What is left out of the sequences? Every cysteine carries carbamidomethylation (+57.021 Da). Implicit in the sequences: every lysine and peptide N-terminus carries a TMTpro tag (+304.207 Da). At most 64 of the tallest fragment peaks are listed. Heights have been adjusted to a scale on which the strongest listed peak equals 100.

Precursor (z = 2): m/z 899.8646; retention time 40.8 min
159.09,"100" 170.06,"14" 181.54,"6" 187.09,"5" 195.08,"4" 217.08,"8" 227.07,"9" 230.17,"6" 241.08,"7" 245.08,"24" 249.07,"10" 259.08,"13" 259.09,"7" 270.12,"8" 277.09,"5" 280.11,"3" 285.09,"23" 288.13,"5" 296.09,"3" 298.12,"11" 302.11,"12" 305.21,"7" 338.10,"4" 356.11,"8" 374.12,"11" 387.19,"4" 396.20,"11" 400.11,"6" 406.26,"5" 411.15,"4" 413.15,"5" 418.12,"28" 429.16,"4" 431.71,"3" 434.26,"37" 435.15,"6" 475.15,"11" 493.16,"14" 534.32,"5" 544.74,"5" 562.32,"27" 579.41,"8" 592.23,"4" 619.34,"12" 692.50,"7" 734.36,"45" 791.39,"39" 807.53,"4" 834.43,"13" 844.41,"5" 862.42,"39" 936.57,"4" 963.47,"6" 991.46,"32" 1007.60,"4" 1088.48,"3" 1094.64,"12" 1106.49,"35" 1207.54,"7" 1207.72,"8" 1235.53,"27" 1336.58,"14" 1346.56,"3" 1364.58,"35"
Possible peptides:
1. EQGDGAEDEEWDD | very high, 99%
Elemental formula: C67[13C]7H104N16[15N]2O34
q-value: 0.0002
Protein's organism: Mus musculus
Neutral mass: 1797.715 Da
Residues whose order the peaks leave open: none
Peaks accounted for: y2 249.07; y3 435.15; b1 434.26; b2 562.32; b3 619.34; b4 734.36; b5 791.39; b6 862.42; b7 991.46; b8 1106.49; b9 1235.53; b10 1364.58; b6-H2O 844.41; b8-H2O 1088.48; b10-H2O 1346.56; a1 406.26; a2 534.32; a6 834.43; a7 963.47; a9 1207.54; a10 1336.58; internal ED-CO 217.08; internal ED-H2O 227.07; internal EE-H2O 241.08; internal ED 245.08; internal EE 259.09; internal WD 302.11; internal EDE-H2O 356.11; internal EDE 374.12; Imm-W 159.09; intact tag 305.21

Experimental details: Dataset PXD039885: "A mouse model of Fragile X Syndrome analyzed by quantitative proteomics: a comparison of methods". The sample analysed here came from Mus musculus. Experimental condition: material: cerebellum; tmt mix: wild type and Fmr1 knockout. Protease for the digest: trypsin. Instrument used: Orbitrap Eclipse. Fragmentation used: HCD.